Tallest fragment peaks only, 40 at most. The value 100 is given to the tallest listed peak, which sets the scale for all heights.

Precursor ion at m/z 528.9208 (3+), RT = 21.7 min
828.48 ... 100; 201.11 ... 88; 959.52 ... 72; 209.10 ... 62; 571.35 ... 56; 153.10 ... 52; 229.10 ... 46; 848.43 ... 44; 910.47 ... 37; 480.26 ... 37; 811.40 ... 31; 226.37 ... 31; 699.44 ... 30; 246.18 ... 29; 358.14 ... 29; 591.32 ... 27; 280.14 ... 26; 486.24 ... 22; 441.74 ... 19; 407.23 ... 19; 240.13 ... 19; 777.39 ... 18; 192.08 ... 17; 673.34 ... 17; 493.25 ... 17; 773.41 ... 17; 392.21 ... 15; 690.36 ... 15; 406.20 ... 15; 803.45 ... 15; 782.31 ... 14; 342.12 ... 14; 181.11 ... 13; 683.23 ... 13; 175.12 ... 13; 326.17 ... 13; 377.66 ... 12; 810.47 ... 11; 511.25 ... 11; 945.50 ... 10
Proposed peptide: C[Carbamidomethyl]PHC[Carbamidomethyl]QVLQQGMVK (prob. 90%)
Formula: C65H109N21O19S3
Intensity explained: 10%
Protein: Ubiquitin carboxyl-terminal hydrolase 43 (USP43, Q70EL4)
Location: 563-575
Taxon: Homo sapiens
Order not fixed by the main ion series: C1-Q5, Q8-M11, V12-K13
Identified fragments:
y2	246.18
b5^2	342.12
y6-NH3	673.34
b5	683.23
y6	690.36
b6	782.31
y7	803.45
Another precursor seems to contribute: AHAWPSPYK, charge 2, m/z 528.77; its peaks: b2 209.10, b3 280.14, y3 407.23, y5 591.32, y6 777.39, y7 848.43

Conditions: The sample is from Homo sapiens. Recorded for this sample: strain: MCF7; material: cells; extract: pan-14-3-3 immunoprecipitation. Proteins were digested with trypsin. Recorded with HCD fragmentation (instrument: Orbitrap Exploris 480).